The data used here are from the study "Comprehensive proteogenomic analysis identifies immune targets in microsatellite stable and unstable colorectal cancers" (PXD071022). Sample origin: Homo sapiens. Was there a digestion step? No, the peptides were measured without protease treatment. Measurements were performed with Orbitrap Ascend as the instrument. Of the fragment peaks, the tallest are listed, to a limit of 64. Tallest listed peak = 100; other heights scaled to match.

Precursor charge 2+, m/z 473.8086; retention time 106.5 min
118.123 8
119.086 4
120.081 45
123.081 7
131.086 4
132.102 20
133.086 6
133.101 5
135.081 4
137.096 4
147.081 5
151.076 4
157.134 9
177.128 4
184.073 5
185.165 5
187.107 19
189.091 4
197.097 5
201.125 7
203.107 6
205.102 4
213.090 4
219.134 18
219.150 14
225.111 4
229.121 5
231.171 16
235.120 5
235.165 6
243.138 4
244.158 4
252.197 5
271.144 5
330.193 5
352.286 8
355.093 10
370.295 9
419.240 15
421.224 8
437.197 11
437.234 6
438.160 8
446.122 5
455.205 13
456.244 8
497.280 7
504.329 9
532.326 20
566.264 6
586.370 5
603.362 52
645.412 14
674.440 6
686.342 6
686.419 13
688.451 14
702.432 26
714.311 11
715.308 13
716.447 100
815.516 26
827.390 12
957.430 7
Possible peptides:
#1 LPHALLAVL | 80%
#2 VLRYLAVL | 15%
Precursor neutral mass: 945.603 Da
Annotated peaks for the first candidate:
716.45 b7+
603.36 int PHALLA
815.52 b8+
532.33 b5+
132.10 y1+
231.17 y2+
419.24 b4+
645.41 b6+
688.45 a7+
504.33 a5+
330.19 b3-H2O+